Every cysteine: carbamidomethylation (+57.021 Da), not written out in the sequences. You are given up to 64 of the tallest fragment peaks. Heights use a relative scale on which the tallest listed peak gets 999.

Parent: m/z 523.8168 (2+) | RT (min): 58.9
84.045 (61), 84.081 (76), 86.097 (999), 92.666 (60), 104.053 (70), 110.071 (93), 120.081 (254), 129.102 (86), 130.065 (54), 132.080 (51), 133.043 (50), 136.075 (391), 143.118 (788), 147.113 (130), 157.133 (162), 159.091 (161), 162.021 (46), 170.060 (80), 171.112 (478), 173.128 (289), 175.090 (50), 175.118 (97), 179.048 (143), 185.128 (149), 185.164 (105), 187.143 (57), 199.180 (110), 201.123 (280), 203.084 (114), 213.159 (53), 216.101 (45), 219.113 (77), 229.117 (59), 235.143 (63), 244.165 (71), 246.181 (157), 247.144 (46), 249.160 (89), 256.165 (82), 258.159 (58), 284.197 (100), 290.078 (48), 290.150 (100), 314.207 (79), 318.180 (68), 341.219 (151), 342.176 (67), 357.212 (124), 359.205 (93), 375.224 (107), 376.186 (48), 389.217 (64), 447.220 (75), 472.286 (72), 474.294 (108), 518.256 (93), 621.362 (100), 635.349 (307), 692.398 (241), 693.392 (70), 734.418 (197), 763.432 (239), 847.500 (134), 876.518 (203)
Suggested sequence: AVLAAFVEVK
Assignment confidence: 99%
Other possibilities: none
PTMs: none
Elemental formula: C50H83N11O13
Precursor error: +1.8 ppm
Intensity explained: 61%
Bond coverage: 8 of 9
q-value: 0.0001
From protein: Carbonic anhydrase 6 (CA6, P23280)
Protein's organism: Homo sapiens
Observed mass: 1045.619 Da
Peptide ends: one end was not made by the enzyme
What each peak is: 84.045 imm. E-H2O, 84.081 imm. K-NH3, 86.097 imm. L/I, 120.081 imm. F, 129.102 y1-H2O, 143.118 a2, 147.113 y1, 157.133 int LA-CO, 171.112 b2, 185.128 int LA, 185.164 int VL-CO, 201.123 int VE-CO, 213.159 int VL, 219.113 int AF, 229.117 int VE, 246.181 y2, 247.144 int FV, 256.165 int LAA, 284.197 b3, 290.150 int AAF, 318.180 int AFV, 357.212 y3-H2O, 375.224 y3, 376.186 int FVE, 389.217 int AAFV, 447.220 int AFVE, 474.294 y4, 621.362 y5, 692.398 y6, 763.432 y7, 876.518 y8

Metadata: Sample species: Homo sapiens. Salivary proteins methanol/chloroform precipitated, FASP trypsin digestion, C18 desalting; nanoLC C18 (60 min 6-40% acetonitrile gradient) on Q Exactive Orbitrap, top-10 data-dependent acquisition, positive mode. Recorded for this sample: material: saliva. Digestion protease: trypsin. Peptides were fragmented with HCD and the spectra were recorded on Q Exactive.